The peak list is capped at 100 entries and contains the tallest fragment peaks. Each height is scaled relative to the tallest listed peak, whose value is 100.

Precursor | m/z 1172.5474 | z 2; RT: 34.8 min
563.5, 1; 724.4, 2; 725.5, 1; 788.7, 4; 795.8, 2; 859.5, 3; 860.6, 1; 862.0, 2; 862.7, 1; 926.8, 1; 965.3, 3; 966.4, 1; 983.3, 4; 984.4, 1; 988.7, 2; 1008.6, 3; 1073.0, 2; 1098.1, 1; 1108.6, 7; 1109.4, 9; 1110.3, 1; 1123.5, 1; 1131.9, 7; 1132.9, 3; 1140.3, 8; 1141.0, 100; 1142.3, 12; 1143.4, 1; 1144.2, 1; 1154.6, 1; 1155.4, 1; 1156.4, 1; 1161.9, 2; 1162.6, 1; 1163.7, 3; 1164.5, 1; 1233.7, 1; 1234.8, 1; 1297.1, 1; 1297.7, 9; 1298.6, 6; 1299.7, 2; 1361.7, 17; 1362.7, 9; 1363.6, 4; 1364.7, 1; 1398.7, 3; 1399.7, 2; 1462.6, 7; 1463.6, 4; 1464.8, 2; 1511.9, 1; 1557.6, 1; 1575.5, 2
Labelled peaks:
  859.5 y8
  1361.7 y12
  1462.6 y13 +T
  983.3 b8
  965.3 b8-H2O
  1163.7 precursor-H2O++
  860.6 y8 M+1
  966.4 b8-H2O M+1
  984.4 b8 M+1
  1362.7 y12 M+1
  1463.6 y13 M+1
Putative peptide: AEEYEFLTPM[+15.9949]EEAPKGM[+15.9949]LAR (90%)
Formula: C102H158N24O35S2; Calculated monoisotopic mass: 2343.0763 Da; Error: +1.7 ppm; Source protein: Rho GDP-dissociation inhibitor 1 (Arhgdia, Q99PT1)

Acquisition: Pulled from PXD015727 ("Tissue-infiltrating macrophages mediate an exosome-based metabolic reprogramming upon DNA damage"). The sample analysed here came from Mus musculus. Conditions of this sample: run type: fraction series; material: bone marrow-derived macrophage conditioned medium; medium: serum-free medium; time: 24 hours culture; extract: SDS-PAGE gel slices, in-gel trypsin digest. The sample was digested using trypsin. Instrument of acquisition: LTQ Orbitrap. Low-resolution MS/MS; allow 0.5 m/z on fragment masses.